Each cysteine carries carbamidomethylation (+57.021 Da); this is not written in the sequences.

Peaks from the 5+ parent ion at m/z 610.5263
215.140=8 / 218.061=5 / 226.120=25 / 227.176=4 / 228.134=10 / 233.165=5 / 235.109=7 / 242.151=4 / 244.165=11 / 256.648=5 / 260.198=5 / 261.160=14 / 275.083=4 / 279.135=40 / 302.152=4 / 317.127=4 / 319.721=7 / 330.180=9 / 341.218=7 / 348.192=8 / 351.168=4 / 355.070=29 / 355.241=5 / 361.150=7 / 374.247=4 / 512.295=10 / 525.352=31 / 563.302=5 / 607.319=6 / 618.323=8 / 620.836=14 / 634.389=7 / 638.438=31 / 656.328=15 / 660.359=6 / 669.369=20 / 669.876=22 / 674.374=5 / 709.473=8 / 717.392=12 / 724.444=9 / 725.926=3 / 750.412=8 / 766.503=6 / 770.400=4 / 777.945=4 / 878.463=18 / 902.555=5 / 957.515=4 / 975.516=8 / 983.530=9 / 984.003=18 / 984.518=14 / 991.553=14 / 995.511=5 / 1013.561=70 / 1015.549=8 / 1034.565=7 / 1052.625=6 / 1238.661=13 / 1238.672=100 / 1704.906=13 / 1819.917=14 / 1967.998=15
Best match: RVAVVLAGCGVFDGSEIHEASAVLVHLSR
Posterior probability: 0.90
Other candidates: nothing close
Precursor error: -0.8 ppm
Intensity explained: 26%
Cleavages seen: 11 of 28
Taxon: Danio rerio
Observed mass: 3047.595 Da
Order taken from the database: R1-V5, C9-G10, G14-E19, A20-V23, L24-V25, H26-R29
Annotated peaks:
m/z 242.151: y6+++
m/z 256.648: y4++
m/z 275.083: int(GCG)
m/z 317.127: int(CGV)
m/z 319.721: b6++
m/z 341.218: int(VLAG)
m/z 355.241: b7++
m/z 512.295: y4+
m/z 525.352: b5+
m/z 607.319: y17+++
m/z 638.438: b6+
m/z 656.328: y18+++
m/z 709.473: b7+
m/z 724.444: y6+
m/z 766.503: b8+
m/z 983.530: b10+
m/z 984.003: y18++
m/z 1052.625: y10+
m/z 1704.906: y16+
m/z 1819.917: y17+

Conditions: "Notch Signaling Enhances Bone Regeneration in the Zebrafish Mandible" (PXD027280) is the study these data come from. In terms of species, the sample is from Danio rerio. The sample: material: regenerating mandible tissue. Proteins were digested with trypsin. The data come from Q Exactive HF. Peaks come from MaxQuant's processed lists, in which most multiply charged fragments are given as 1+.